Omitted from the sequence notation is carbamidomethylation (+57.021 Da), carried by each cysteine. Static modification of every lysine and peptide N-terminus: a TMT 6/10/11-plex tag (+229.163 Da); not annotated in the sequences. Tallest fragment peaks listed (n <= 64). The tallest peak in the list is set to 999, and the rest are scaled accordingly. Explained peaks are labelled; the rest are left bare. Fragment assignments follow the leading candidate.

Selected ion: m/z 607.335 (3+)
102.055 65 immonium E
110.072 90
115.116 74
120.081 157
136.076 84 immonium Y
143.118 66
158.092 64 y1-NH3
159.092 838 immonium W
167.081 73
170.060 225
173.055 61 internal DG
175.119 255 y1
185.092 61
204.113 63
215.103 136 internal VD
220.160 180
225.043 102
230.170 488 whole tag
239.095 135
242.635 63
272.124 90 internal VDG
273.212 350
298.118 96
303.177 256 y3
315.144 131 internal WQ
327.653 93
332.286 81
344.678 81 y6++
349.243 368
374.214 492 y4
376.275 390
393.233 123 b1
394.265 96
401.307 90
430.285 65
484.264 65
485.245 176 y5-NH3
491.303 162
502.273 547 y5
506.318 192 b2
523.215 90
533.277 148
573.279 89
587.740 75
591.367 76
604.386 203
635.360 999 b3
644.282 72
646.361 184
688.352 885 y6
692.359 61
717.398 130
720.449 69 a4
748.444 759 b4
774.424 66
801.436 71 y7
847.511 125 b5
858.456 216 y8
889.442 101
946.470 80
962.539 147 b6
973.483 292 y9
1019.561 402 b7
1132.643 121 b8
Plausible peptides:
- YIEIVDGLWQAGAR, confident, 99%
PTMs: only the fixed ones
Formula: C81[13C]4H131N20[15N]O23
Calculated mass: 1818.9831 Da
Explained intensity: 64%
Stretches of unproven order: G12-A13

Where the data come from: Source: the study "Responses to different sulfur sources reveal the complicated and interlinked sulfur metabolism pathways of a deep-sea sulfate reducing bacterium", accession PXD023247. This sample is of Oceanidesulfovibrio marinus origin. Sample conditions: run type: fraction series; strain: CS1; material: cells. Digestion was done with trypsin. The fragmentation method was HCD, and the measurements were made on Q Exactive Plus.